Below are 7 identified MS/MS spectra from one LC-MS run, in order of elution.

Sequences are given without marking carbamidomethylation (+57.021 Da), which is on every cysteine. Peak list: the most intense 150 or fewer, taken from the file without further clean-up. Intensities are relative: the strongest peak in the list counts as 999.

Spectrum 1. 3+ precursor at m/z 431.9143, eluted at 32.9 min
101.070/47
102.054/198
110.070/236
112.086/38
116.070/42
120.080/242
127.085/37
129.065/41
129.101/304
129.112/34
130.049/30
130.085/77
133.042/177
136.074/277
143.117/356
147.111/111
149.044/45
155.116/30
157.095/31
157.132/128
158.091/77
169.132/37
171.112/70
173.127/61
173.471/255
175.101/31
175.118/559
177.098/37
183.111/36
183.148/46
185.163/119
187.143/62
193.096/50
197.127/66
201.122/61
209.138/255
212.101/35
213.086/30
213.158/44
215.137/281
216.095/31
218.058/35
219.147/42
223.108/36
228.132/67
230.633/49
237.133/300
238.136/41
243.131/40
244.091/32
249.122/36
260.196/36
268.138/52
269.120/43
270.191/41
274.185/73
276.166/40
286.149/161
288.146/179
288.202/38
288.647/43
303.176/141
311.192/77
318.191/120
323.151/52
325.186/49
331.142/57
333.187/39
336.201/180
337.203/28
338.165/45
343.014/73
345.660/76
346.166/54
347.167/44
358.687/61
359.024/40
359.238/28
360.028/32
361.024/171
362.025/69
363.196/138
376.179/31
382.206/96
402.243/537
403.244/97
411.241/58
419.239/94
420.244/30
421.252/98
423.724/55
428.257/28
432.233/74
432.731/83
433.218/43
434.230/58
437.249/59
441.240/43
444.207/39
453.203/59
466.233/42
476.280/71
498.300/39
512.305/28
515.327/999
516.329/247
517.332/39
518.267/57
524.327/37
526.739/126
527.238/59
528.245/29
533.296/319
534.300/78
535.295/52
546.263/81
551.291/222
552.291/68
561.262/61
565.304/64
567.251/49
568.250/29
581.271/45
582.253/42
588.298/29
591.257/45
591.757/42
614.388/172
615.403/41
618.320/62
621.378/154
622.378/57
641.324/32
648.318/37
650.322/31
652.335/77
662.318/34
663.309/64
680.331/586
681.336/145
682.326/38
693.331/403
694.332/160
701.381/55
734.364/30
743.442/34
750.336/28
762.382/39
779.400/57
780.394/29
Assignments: y1 175.118, y2 303.176, y3 402.243, y4 515.327, y5 614.388, y6 743.442, b2 237.133, b3 336.201, b4 437.249, b5 551.291, b6 680.331, b7 779.400, y1-NH3 158.091, y2-NH3 286.149, y4-NH3 498.300, b3-H2O 318.191, b4-H2O 419.239, b6-H2O 662.318, b6-NH3 663.309, a2 209.138, a6 652.335, int VT-CO 173.127, int VT-H2O 183.111, int VI-CO 185.163, int VT 201.122, int VI 213.158, int TN 216.095, int VQ 228.132, int NE 244.091, int VTNE 444.207, Imm-Q 101.070, Imm-E 102.054, Imm-H 110.070, Imm-R-NH3 112.086, Imm-R 129.112, b2 M+1 238.136, b3 M+1 337.203, y3 M+1 403.244, b4-H2O M+1 420.244, y4 M+1 516.329, y4 M+2 517.332, b5 M+1 552.291, b6 M+1 681.336
Interpretation: HVVTNEVIVQR (99%)
Calculated mass: 1292.7201 Da; Mass error: +0.8 ppm

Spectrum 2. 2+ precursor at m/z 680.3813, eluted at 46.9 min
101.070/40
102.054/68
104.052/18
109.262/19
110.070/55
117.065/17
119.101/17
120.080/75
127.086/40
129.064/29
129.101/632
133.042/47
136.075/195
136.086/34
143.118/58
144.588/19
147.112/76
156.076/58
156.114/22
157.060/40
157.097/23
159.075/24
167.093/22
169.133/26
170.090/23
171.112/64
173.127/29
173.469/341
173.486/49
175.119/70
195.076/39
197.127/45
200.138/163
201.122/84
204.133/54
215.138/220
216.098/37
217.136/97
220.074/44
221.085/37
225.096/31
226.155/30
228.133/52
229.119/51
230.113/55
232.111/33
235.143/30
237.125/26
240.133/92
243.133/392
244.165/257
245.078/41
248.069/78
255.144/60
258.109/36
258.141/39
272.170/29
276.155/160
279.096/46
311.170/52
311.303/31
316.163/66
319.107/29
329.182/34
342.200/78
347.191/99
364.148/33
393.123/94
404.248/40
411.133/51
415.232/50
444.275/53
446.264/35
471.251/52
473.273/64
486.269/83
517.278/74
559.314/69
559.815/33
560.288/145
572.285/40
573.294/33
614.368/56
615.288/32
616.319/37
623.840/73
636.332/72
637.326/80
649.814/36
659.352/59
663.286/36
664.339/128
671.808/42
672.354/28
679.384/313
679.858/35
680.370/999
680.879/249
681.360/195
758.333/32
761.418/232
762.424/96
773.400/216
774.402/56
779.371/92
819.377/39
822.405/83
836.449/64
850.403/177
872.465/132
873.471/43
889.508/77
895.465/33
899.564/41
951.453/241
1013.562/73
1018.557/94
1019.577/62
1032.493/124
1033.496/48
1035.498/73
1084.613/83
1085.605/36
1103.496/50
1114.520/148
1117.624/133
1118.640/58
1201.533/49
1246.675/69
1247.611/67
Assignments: y2 276.155, y3 347.191, y4 446.264, y7 761.418, y8 889.508, y9 1018.557, y10 1117.624, y10²⁺ 559.314, y11 1246.675, y11²⁺ 623.840, b2 243.133, b3 342.200, b4 471.251, b9 1013.562, b10 1084.613, y2-H2O 258.141, y3-H2O 329.182, a2 215.138, int PFA 316.163, int PFAV 415.232, int PFAVA 486.269, int PFAVAK 614.368, Imm-E 102.054, Imm-F 120.080, y10²⁺ M+1 559.815, y7 M+1 762.424
Interpretation: IEVEKPFAVAKE (99%)
Calculated mass: 1358.7446 Da; Mass error: +2.6 ppm

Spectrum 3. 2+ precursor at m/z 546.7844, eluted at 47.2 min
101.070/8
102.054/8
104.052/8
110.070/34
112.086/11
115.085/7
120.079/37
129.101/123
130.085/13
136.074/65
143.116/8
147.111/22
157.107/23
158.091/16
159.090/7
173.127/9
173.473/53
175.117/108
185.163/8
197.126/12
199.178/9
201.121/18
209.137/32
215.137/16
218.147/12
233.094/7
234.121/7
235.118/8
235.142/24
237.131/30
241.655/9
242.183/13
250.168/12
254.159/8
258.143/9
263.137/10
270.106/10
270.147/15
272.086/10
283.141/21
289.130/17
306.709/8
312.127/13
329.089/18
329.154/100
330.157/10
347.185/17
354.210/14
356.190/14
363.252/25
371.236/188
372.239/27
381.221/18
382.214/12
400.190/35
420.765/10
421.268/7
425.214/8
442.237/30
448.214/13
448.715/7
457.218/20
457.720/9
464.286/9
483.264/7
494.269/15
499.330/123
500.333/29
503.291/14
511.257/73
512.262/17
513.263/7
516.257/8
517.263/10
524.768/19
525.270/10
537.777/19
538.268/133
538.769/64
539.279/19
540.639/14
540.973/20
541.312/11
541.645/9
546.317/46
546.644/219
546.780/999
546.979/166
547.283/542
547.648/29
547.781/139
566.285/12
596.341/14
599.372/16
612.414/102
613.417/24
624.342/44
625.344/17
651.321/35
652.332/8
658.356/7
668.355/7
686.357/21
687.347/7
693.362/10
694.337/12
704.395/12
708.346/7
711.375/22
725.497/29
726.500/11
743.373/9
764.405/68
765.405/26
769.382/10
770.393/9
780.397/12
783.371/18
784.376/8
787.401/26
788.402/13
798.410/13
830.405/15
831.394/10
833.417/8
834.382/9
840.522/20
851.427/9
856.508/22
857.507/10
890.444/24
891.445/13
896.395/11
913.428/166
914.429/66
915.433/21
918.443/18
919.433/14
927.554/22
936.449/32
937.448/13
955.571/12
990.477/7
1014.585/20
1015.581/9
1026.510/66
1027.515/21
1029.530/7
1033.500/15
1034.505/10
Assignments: y1 175.117, y5 651.321, y6 764.405, y8 936.449, b3 329.154, b4 442.237, b5²⁺ 270.147, b6 686.357, b7 787.401, b8 918.443, y1-H2O 157.107, y1-NH3 158.091, y2-NH3 289.130, y8-NH3 919.433, b3-NH3 312.127, b4-NH3 425.214, b7-H2O 769.382, a6 658.356, a8 890.444, precursor-H2O²⁺ 537.777, precursor-NH3²⁺ 538.268, precursor²⁺ 546.780, Imm-M 104.052, Imm-R-NH3 112.086, Imm-F 120.079, b3 M+1 330.157, precursor-NH3²⁺ M+1 538.769, precursor²⁺ M+1 547.283, precursor²⁺ M+2 547.781, y6 M+1 765.405, b7 M+1 788.402, a8 M+1 891.445, y8 M+1 937.448
Interpretation: RGDLPFTMR (99%)
Calculated mass: 1091.5546 Da; Mass error: -0.3 ppm

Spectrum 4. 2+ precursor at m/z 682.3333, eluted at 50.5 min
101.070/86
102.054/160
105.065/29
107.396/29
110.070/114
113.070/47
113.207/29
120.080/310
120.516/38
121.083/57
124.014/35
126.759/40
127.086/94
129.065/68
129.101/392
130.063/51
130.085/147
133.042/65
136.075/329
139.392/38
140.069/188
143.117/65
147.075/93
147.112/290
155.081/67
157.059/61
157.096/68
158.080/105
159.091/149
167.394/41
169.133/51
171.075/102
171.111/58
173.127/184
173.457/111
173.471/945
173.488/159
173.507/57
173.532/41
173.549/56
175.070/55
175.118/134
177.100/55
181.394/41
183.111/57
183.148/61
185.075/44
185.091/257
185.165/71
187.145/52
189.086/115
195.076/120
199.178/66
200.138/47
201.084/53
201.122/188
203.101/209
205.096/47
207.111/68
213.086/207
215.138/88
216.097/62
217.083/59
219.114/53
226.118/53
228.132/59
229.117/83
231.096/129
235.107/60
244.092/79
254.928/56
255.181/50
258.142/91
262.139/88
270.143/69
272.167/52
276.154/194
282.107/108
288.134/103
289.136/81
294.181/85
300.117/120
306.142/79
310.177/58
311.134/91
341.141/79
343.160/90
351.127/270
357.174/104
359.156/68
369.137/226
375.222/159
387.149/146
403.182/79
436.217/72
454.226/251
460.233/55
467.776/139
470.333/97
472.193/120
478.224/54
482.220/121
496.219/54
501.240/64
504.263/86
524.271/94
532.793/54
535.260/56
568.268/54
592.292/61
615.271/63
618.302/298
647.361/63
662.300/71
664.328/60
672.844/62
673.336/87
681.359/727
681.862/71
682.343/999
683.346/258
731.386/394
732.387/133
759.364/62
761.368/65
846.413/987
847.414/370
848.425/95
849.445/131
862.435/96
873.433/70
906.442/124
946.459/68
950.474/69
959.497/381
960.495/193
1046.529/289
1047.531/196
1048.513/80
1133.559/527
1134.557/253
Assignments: y1 147.112, y2 276.154, y3 375.222, y4 504.263, y5 618.302, y6 731.386, y7 846.413, y8 959.497, y9 1046.529, y10 1133.559, b2 231.096, y1-H2O 129.101, y1-NH3 130.085, y2-H2O 258.142, b2-H2O 213.086, b3-H2O 300.117, b4-H2O 387.149, a1 102.054, a2 203.101, int DLN 343.160, int LNE 357.174, int SSLD 403.182, y6 M+1 732.387, y7 M+1 847.414, y8 M+1 960.495, y9 M+1 1047.531, y10 M+1 1134.557
Interpretation: ETSSLDLNEVEK (99%)
Calculated mass: 1362.6515 Da; Mass error: +0.4 ppm

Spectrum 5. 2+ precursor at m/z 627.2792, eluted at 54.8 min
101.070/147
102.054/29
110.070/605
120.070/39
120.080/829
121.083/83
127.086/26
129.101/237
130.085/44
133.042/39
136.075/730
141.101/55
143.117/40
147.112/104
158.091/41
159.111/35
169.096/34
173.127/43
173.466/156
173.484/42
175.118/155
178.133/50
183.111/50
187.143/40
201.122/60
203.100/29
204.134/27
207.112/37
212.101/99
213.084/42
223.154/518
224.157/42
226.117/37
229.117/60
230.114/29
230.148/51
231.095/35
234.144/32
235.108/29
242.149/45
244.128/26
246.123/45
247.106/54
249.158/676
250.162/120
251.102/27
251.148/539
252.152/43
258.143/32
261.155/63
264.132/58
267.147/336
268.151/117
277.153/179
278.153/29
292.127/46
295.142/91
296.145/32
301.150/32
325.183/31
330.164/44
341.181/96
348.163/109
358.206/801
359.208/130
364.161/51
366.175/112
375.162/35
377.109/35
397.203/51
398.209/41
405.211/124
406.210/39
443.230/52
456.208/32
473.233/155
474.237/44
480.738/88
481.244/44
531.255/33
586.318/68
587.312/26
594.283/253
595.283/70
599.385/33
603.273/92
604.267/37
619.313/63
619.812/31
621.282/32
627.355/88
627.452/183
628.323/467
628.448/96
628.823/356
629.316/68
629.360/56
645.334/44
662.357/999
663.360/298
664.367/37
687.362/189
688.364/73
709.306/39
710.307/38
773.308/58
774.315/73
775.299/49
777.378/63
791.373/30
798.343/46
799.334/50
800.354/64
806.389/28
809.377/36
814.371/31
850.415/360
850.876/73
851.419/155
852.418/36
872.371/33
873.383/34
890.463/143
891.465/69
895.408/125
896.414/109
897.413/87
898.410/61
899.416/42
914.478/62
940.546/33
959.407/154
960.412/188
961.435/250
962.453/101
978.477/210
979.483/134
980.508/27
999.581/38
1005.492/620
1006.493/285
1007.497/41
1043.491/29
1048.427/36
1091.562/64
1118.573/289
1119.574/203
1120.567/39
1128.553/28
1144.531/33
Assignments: y1 147.112, y2 234.144, y3 397.203, y6 773.308, y7 872.371, y8 959.407, b2 295.142, y1-H2O 129.101, y1-NH3 130.085, y6-CH4SO 709.306, y8-CH4SO 895.408, b3-H2O 364.161, a2 267.147, Imm-F 120.080, Imm-Y 136.075, Imm-F M+1 121.083, a2 M+1 268.151, b2 M+1 296.145, y8-CH4SO M+1 896.414, y8-CH4SO M+2 897.413, y8-CH4SO M+3 898.410
Interpretation: FFSVNM(ox)DYSK (99%)
Calculated mass: 1252.5434 Da; Mass error: +0.3 ppm

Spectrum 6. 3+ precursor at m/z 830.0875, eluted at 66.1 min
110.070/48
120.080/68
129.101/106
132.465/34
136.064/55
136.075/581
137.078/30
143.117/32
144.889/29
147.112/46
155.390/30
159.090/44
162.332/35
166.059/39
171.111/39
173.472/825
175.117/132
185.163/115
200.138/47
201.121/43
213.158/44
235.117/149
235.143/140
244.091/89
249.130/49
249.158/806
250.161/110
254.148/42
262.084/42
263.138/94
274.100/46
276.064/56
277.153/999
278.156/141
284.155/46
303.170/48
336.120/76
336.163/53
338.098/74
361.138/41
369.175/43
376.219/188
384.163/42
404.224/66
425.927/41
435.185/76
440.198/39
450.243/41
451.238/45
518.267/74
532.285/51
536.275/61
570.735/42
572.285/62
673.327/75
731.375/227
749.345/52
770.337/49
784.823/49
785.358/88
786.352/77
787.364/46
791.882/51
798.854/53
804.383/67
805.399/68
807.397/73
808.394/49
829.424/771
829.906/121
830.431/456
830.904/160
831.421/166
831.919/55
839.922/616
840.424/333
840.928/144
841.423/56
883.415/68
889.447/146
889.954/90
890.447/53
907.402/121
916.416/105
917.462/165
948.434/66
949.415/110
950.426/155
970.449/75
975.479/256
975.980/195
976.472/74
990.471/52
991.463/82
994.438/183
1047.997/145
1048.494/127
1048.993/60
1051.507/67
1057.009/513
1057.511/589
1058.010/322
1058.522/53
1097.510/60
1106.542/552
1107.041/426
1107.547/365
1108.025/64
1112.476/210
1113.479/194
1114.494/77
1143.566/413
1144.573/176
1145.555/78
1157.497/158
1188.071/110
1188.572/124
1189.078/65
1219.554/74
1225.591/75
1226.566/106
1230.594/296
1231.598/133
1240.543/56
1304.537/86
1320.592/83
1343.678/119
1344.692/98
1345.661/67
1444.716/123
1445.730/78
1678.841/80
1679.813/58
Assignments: y1 175.117, y2 303.170, y3 404.224, y4 532.285, y6 731.375, y8 917.462, y10 1143.566, y10²⁺ 572.285, y11 1230.594, y12 1343.678, y13 1444.716, y15 1678.841, y15²⁺ 839.922, y16²⁺ 889.447, y18²⁺ 975.479, y19²⁺ 1057.009, y20²⁺ 1106.542, y21²⁺ 1188.071, b2 277.153, b3 376.219, b10 1145.555, b12 1345.661, b12²⁺ 673.327, y19-H2O²⁺ 1047.997, a2 249.158, int VA-CO 143.117, int VA 171.111, int LS 201.121, int PH 235.117, int YV-CO 235.143, int YV 263.138, int PHT 336.163, int GDVP 369.175, int VYGD 435.185, int PHTLS 536.275, Imm-H 110.070, Imm-Y 136.075, Imm-Y M+1 137.078, a2 M+1 250.161, b2 M+1 278.156, y15²⁺ M+1 840.424, y15²⁺ M+2 840.928, y15²⁺ M+3 841.423, y16²⁺ M+1 889.954, y18²⁺ M+1 975.980, y19-H2O²⁺ M+1 1048.494, y19-H2O²⁺ M+2 1048.993, y19²⁺ M+1 1057.511, y19²⁺ M+2 1058.010, y20²⁺ M+1 1107.041, y20²⁺ M+2 1107.547, y10 M+1 1144.573, y21²⁺ M+1 1188.572, y21²⁺ M+2 1189.078, y11 M+1 1231.598, y12 M+1 1344.692, y13 M+1 1445.730
Interpretation: IYVYGDVPHTLSPESVAQQTQR (99%)
Calculated mass: 2487.2394 Da; Mass error: +0.5 ppm
Probable co-eluting peptide: GADIM(ox)YSGTIDCWR, 2+, precursor 830.86. Ions: b3 244.091, y7 907.402, y8 994.438, y9 1157.497

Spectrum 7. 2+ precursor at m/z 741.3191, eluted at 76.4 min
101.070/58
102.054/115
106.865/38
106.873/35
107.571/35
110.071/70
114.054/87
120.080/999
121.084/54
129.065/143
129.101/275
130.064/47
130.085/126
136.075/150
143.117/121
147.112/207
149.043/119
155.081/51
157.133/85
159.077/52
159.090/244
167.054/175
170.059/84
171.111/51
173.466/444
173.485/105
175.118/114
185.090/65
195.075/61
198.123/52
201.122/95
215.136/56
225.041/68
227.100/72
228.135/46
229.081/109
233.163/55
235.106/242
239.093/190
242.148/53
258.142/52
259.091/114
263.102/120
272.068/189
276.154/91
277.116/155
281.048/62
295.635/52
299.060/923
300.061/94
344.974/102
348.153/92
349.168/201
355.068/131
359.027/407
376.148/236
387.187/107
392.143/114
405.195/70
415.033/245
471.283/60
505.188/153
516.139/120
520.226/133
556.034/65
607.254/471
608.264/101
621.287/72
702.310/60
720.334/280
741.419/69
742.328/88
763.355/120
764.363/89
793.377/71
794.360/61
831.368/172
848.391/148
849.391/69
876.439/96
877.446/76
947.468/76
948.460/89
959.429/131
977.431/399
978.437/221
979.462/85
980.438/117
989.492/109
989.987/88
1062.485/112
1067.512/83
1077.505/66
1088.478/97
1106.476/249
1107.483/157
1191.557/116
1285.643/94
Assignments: y1 147.112, y2 276.154, y3 405.195, y4 520.226, y5 607.254, y6 720.334, y7 848.391, y8 977.431, y9 1106.476, b1 114.054, b2 229.081, b3 376.148, b4 505.188, y1-H2O 129.101, y1-NH3 130.085, y2-H2O 258.142, y3-H2O 387.187, y7-NH3 831.368, y8-H2O 959.429, y9-H2O 1088.478, a3 348.153, int DFE 392.143, Imm-Q 101.070, Imm-E 102.054, Imm-F 120.080, Imm-F M+1 121.084, y7 M+1 849.391, y8 M+1 978.437, y9 M+1 1107.483
Interpretation: (ac)-ADFEEQLSDEEK (99%)
Calculated mass: 1480.6205 Da; Mass error: +2.1 ppm

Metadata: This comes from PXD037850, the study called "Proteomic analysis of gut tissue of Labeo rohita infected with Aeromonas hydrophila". In terms of species, the sample is from Labeo rohita. Conditions of this sample: material: intestine tissue; treatment: vehicle (PBS injection); time: 48 hours post infection. The peptides come from proteins digested with trypsin. Fragmentation was carried out by HCD, with Orbitrap Fusion as the instrument.